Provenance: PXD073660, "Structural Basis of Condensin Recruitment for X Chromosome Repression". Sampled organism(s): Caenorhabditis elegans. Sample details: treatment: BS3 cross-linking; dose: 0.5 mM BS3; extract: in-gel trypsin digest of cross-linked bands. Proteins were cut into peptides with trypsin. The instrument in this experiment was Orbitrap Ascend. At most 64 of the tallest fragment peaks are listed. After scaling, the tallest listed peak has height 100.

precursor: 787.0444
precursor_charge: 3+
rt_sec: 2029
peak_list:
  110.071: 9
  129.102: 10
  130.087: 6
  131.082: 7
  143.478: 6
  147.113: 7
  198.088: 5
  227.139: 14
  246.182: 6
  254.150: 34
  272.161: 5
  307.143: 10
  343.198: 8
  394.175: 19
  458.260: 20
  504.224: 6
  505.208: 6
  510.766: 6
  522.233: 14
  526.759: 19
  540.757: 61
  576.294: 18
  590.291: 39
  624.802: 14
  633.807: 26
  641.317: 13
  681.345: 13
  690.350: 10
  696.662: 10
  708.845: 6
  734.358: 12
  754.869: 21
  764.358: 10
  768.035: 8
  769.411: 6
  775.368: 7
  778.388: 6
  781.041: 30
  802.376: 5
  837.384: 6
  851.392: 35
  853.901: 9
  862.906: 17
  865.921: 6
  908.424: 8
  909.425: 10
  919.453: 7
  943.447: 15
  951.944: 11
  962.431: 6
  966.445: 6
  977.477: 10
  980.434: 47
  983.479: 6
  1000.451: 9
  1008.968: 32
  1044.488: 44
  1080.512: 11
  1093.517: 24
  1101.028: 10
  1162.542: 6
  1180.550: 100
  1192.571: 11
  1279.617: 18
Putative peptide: GTIAND(cam)KGEHVSIESEIQSC(cam)K - 65% / GTIANDK(cam)GEHVSIESEIQSC(cam)K - 15% / GTIANDKGE(cam)HVSIESEIQSC(cam)K - 5%
The peaks do not settle the modification site.
Explained peaks for the leading candidate:
147.11	y1
307.14	y2
394.18	y3
522.23	y4
764.36	y6
851.39	y7
980.43	y8
1093.52	y9
1180.55	y10
1279.62	y11
708.85	y12^2
865.92	y15^2
951.94	y16^2
1008.97	y17^2
1044.49	y18^2
696.66	y18^3
1101.03	y19^2
734.36	y19^3
768.04	y20^3
272.16	b3
343.20	b4
943.45	b9
1080.51	b10
540.76	b10^2
590.29	b11^2
633.81	b12^2
690.35	b13^2
754.87	b14^2
862.91	b16^2
919.45	b17^2
983.48	b18^2
129.10	y1-18
130.09	y1-17
504.22	y4-18
505.21	y4-17
962.43	y8-18
1000.45	y17-17^2
254.15	b3-18
1162.54	b11-17
624.80	b12-18^2
681.35	b13-18^2
853.90	b16-18^2
131.08	a2
781.04	parent-18^3
110.07	imm(H)